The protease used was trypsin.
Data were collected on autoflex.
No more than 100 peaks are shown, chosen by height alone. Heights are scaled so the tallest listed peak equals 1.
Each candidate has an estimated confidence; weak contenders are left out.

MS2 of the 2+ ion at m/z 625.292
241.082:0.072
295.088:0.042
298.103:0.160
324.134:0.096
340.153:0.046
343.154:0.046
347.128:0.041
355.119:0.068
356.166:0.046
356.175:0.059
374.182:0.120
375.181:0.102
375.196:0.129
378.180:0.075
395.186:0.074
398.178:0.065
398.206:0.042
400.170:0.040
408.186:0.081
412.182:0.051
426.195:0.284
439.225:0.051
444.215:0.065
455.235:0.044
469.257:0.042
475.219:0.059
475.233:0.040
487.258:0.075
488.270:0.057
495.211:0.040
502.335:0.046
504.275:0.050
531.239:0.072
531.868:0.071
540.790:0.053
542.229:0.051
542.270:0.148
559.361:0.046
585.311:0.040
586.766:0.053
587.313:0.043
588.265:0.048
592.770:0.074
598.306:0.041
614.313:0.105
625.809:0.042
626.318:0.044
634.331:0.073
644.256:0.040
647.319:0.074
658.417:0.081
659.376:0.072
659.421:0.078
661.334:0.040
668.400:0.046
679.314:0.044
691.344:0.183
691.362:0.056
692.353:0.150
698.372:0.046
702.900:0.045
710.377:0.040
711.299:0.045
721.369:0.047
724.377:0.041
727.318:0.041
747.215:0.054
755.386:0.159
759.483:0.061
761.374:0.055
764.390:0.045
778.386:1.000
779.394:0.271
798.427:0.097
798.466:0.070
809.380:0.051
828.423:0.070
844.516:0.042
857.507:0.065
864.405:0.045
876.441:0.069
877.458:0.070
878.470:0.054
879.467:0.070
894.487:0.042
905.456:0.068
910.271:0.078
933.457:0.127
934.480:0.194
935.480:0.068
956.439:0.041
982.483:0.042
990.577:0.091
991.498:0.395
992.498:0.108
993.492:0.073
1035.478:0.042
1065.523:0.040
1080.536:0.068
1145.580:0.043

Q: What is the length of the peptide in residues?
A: Length: 12 residues.

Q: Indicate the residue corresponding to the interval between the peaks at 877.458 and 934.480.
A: The residue mass of glycine (G) is 57.021, which matches the gap of 57.022.

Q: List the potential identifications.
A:
#1 EEGGVSGFLHAF, very strong, 99%

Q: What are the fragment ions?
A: y7 = 778.386, y10 = 991.498, y7 isotope = 779.394, y9 = 934.480, b3-H2O = 298.103, y3 = 374.182, y10 isotope = 992.498, y4 = 487.258, y5 = 634.331, b2-H2O = 241.082, y8 = 877.458, b4-H2O = 355.119, y9 isotope = 935.480, y6 = 691.362, y8 2+ = 439.225, y4-H2O = 469.257

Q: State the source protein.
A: C2 domain-containing protein 5 (C2CD5, Q86YS7), residues 908 to 919.

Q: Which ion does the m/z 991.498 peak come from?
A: m/z 991.498 represents y10, namely the last 10 residues (GGVSGFLHAF), charge 1+.

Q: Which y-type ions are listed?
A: y3, y4, y5, y6, y7, y8, y9 and y10.

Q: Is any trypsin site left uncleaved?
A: No site was missed.